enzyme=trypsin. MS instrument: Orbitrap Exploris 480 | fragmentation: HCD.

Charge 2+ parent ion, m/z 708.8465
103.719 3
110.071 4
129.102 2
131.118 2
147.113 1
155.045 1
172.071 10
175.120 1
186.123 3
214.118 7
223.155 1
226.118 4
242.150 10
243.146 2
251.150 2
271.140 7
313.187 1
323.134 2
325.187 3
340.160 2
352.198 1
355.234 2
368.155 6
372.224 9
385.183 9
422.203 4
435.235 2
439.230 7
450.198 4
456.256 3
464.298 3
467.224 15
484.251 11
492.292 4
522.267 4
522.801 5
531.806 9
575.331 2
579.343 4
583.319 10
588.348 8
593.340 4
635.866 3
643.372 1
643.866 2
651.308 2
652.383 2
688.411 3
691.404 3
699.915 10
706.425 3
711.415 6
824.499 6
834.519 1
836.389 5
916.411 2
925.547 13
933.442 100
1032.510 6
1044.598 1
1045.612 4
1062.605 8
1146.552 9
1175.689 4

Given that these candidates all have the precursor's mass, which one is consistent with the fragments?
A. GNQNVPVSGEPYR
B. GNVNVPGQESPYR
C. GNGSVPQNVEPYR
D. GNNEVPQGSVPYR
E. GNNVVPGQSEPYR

Candidate B.

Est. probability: 99%
Fragment annotation:
- b2-17, 155.045
- b2, 172.071
- y1, 175.120
- internal NV-28, 186.123
- internal NV, 214.118
- a3, 243.146
- b3, 271.140
- internal VNV, 313.187
- b4-17, 368.155
- b4, 385.183
- y3, 435.235
- a5, 456.256
- y8^2, 467.224
- b5, 484.251
- y4, 522.267
- y5, 651.308
- y7, 836.389
- y8-17, 916.411
- y8, 933.442
- y9, 1032.510
- y10, 1146.552
Likely co-fragmented peptide: LQLHTIKPNPGAK, 2+, precursor 708.92. Ions: y1 147.113, b2 242.150, b3 355.234, y4 372.224, b4 492.292, y6 583.319, b5 593.340, b6 706.425, y7 711.415, y8 824.499, b7 834.519, y9 925.547, b9 1045.612, y10 1062.605, y11 1175.689